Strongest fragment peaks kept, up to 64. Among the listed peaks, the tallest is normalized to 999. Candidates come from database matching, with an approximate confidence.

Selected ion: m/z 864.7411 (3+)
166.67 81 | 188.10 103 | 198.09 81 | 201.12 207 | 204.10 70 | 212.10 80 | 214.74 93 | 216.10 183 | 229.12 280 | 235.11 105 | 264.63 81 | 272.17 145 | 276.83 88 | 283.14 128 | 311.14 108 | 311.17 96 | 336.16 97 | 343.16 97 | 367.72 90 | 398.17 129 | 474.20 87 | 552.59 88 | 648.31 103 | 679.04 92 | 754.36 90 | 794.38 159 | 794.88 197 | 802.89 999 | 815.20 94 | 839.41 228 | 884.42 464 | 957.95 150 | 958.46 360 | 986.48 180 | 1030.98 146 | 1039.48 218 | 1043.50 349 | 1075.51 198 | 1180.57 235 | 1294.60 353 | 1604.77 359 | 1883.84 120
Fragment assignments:
y2 +PR 272.17
y7 839.41
y8 +F 986.48
y9 +G 1043.50
y10 +H 1180.57
y11 +N 1294.60
y13^2 +NV 754.36
y14 +P 1604.77
y14^2 802.89
y15^2 +Y 884.42
y16^2 +F 957.95
y17^2 +Y 1039.48
b2 +VE 229.12
b3 +N 343.16
y14-17^2 794.38
y17-17^2 1030.98
a2 201.12
NT-28 internal 188.10
NT-18 internal 198.09
PN internal 212.10
NT internal 216.10
AY internal 235.11
YF-28 internal 283.14
YF internal 311.14
PNV internal 311.17
TAY internal 336.16
y14-17^2 isotope 794.88
Ranking:
#1 VENTAYFYPNVNHGFHNNTTPR (0.99)
Molecular formula: C116H162N34O35
Theoretical neutral mass: 2591.1942 Da
Error: +2.8 ppm
Bonds covered: 13 of 21
From protein: Carboxymethylenebutenolidase (Fjoh_4137, A5FCC4)
Neutral mass: 2591.201 Da
Order taken from the database: V1-E2, T4-A5, N10-V11, H16-T20, P21-R22

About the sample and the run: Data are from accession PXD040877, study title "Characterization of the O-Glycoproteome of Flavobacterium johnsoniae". In terms of species, the sample is from Flavobacterium johnsoniae UW101. Sample conditions: strain: UW101; extract: SDS-PAGE gel bands, trypsin digest. The protease here was trypsin. Instrument: Orbitrap Fusion Lumos.